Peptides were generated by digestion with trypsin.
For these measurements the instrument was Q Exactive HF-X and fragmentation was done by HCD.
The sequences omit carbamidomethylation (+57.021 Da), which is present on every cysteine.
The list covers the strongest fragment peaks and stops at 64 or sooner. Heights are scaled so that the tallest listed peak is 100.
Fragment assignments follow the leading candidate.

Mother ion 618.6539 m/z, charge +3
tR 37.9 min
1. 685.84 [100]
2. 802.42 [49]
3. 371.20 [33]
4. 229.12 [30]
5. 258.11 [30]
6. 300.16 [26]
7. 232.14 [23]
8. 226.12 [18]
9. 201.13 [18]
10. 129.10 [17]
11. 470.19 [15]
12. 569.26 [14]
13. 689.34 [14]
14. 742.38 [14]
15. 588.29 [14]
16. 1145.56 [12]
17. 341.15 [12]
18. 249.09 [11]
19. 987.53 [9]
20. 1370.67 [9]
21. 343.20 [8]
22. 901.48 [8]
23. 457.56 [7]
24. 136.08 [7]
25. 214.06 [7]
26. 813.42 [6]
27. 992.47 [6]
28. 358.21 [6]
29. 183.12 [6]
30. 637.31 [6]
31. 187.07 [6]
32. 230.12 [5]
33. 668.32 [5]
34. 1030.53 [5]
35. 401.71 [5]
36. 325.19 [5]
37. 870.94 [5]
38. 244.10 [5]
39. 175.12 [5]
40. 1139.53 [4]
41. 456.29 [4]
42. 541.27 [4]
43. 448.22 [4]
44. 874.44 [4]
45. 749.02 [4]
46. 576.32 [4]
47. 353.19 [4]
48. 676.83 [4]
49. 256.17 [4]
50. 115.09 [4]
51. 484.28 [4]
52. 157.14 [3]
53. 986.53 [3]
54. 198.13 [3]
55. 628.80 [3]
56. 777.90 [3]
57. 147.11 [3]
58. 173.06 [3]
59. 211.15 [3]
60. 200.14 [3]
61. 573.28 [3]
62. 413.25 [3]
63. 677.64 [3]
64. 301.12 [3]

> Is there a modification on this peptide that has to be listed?
No, nothing to report.

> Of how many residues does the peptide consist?
A total of 17 residues.

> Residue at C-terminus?
R (arginine).

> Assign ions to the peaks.
y1 +R 175.12, y2 +G 232.14, y4 +TD 448.22, y5 +K 576.32, y6(2+) +E 353.19, y7 +P 802.42, y7(2+) 401.71, y8 +V 901.48, y9 +E 1030.53, y10 +D 1145.56, y10(2+) 573.28, y11(2+) +Q 637.31, y12 +P 1370.67, y12(2+) 685.84, y13(2+) +L 742.38, y14(2+) +A 777.90, y15(2+) +A 813.42, y16(2+) +D 870.94, b2 +ID 229.12, b3 +A 300.16, b4 +A 371.20, b5 +L 484.28, y11-NH3(2+) 628.80, y12-H2O(2+) 676.83, a2 201.13, a4 343.20, a5 456.29, int DG 173.06, int DA 187.07, int PQ-CO 198.13, int LP 211.15, int PQ 226.12, int QD 244.10, int AAL 256.17, int DAA 258.11, int PQD 341.15, int PQDE 470.19, int PQDEV 569.26

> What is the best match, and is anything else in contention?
{"IDAALPQDEVPEKTDGR": "99%"}

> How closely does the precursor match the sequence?
Using the theoretical m/z of 618.6462, one obtains an error of +12.5 ppm.